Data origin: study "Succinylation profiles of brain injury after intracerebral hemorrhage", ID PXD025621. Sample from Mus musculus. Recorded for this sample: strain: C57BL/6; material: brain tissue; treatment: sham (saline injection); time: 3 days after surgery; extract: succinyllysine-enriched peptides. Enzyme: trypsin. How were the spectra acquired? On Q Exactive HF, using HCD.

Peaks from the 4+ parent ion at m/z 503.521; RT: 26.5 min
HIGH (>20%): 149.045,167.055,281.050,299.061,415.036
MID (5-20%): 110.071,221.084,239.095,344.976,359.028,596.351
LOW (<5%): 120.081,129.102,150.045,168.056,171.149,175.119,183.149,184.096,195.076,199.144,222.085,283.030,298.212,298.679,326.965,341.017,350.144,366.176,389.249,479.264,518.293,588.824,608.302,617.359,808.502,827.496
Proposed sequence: K[+100.0160]HLEINPDHPIVETLR
Probability correct: 0.90
Molecular formula: C89H143N25O28
Calculated monoisotopic mass: 2010.0534 Da
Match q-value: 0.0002
Protein's organism: Mus musculus
Assigned peaks: 110.071: imm H | 175.119: y1 | 366.176: b2 | 389.249: y3 | 479.264: b3 | 518.293: y4 | 588.824: y10^2+ | 608.302: b4 | 617.359: y5 | 827.496: y7